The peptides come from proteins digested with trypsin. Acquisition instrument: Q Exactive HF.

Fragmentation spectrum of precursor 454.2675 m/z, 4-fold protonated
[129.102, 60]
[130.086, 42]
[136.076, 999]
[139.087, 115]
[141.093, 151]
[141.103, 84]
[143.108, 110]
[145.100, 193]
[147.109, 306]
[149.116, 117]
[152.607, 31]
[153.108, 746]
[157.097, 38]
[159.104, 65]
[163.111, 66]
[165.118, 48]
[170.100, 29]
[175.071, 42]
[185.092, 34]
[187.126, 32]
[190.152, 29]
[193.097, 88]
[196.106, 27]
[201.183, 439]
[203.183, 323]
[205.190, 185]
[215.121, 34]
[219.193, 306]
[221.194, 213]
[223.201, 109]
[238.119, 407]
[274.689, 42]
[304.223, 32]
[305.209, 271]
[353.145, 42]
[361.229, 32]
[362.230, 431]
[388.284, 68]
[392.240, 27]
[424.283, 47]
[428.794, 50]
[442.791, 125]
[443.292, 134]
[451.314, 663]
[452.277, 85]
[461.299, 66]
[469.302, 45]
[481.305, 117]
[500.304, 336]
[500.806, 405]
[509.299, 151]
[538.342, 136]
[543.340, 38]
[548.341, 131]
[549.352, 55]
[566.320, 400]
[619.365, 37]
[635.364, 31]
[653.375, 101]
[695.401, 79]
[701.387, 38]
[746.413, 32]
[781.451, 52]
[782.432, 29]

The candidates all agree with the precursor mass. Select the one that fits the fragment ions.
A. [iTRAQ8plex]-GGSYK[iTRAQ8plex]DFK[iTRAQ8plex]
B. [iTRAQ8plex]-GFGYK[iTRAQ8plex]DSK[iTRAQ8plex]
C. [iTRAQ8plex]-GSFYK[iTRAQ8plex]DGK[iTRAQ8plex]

B fits best.

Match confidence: 99%
Fragment annotation:
| m/z | ion |
|---|---|
| 136.076 | imm Y |
| 305.209 | whole tag |
| 362.230 | b1 |
| 451.314 | y1 |
| 481.305 | a2 |
| 509.299 | b2 |
| 538.342 | y2 |
| 543.340 | y4++ |
| 566.320 | b3 |
| 635.364 | y3-H2O |
| 653.375 | y3 |